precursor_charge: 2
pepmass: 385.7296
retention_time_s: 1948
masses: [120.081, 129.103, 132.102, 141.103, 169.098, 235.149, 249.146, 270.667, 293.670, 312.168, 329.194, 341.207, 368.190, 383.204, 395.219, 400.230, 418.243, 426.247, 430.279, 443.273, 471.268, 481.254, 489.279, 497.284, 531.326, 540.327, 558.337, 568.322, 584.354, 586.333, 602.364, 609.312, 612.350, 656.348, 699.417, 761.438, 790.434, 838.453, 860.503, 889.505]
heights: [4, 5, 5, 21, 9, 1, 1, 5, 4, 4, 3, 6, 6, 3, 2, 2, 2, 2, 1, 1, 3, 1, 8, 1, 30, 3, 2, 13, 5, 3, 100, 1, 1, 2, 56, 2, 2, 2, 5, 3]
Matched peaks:
y(1) +L	132.102
y(4) +RAA	430.279
y(5) +T	531.326
y(6) +A	602.364
y(7) +P	699.417
b(2) +AP	169.098
b(5) +ATR	497.284
b(5)++	249.146
b(6) +A	568.322
y(6)-H2O	584.354
y(7)-H2O++	341.207
a(2)	141.103
a(6)	540.327
internal ATR	329.194
internal ATRA	400.230
internal PATR	426.247
Proposed peptide: APATRAAL [99%]
Modifications: none | Chemical formula: C33H59N11O10 | Share of listed intensity explained: 78% | Bonds covered: 7 of 7 | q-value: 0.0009 | From protein: Solute carrier family 15 member 4 (SLC15A4, Q8N697) | Species: Homo sapiens | Measured neutral mass: 769.445 Da | Order not shown by the fragments: none

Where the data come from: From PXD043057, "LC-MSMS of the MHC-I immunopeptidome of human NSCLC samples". The specimen is from Homo sapiens. Conditions of this sample: material: lung tumor tissue; clinical group: non-small cell lung carcinoma; extract: MHC class I immunoprecipitation (W6/32), eluted peptides. The spectra come from peptides that were not subjected to protease digestion. Measured on orbitrap.